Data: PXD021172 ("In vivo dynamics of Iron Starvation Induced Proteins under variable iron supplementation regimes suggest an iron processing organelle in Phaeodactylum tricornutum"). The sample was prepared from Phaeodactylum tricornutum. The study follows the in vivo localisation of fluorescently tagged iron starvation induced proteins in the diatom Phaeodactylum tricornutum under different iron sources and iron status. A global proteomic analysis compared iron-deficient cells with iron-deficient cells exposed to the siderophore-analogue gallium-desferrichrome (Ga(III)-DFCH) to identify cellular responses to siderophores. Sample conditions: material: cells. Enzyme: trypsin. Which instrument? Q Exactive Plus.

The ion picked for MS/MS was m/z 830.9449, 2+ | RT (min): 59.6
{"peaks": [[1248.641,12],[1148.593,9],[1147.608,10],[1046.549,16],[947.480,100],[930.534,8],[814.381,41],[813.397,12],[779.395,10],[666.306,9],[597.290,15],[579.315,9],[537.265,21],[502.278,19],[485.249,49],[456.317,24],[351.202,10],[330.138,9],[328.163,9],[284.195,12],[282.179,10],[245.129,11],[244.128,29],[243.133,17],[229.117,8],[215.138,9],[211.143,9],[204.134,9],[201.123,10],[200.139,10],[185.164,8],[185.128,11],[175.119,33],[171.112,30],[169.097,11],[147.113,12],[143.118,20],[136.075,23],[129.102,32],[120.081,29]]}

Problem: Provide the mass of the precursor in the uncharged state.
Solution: Mass (neutral) 1659.875 Da, computed as (m/z − 1.00728) × 2.

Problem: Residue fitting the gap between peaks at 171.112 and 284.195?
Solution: The two peaks differ by 113.083; this matches leucine or isoleucine (L/I), residue mass 113.084.

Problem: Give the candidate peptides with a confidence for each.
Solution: VAIETTVPALEGEFGK - 99%

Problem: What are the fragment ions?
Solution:
imm(F): 120.081
y1-H2O: 129.102
a2: 143.118
y1: 147.113
int. PA: 169.097
b2: 171.112
int. AI: 185.128
int. TV: 201.123
y2: 204.134
int. IE-CO: 215.138
int. IE: 243.133
int. PAL: 282.179
b3: 284.195
y3: 351.202
y5: 537.265
int. PALEGE: 597.290
y6: 666.306
y7: 779.395
y9: 947.480
y10: 1046.549
y12: 1248.641